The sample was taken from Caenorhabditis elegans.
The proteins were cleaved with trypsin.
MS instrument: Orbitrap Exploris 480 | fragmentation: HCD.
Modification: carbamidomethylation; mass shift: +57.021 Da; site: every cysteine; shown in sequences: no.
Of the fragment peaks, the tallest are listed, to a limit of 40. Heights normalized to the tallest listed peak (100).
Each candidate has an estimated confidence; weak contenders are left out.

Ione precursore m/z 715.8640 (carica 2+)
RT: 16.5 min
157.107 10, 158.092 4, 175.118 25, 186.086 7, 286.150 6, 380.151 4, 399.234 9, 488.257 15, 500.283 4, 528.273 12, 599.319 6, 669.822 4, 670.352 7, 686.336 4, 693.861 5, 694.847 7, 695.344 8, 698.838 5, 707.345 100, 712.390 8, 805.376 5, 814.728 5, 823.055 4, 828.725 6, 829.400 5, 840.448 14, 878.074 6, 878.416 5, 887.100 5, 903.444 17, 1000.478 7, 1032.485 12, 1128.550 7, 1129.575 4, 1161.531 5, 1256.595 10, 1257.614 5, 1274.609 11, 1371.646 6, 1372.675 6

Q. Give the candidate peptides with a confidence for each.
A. RLEEALQCQQR, confident

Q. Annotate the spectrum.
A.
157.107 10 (y1-H2O), 158.092 4 (y1-NH3), 175.118 25 (y1), 186.086 7 (?), 286.150 6 (y2-NH3), 380.151 4 (?), 399.234 9 (b3), 488.257 15 (?), 500.283 4 (a4), 528.273 12 (b4), 599.319 6 (b5), 669.822 4 (?), 670.352 7 (?), 686.336 4 (?), 693.861 5 (?), 694.847 7 (?), 695.344 8 (?), 698.838 5 (?), 707.345 100 (precursor-NH3^2), 712.390 8 (b6), 805.376 5 (?), 814.728 5 (?), 823.055 4 (?), 828.725 6 (?), 829.400 5 (?), 840.448 14 (b7), 878.074 6 (?), 878.416 5 (?), 887.100 5 (?), 903.444 17 (y7), 1000.478 7 (b8), 1032.485 12 (y8), 1128.550 7 (b9), 1129.575 4 (?), 1161.531 5 (y9), 1256.595 10 (b10), 1257.614 5 (?), 1274.609 11 (y10), 1371.646 6 (?), 1372.675 6 (?)

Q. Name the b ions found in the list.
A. b3, b4, b5, b6, b7, b8, b9 and b10.

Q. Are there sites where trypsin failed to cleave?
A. 1, after R1.

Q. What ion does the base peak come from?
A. m/z 707.345 represents precursor-NH3^2, namely the whole peptide after loss of ammonia.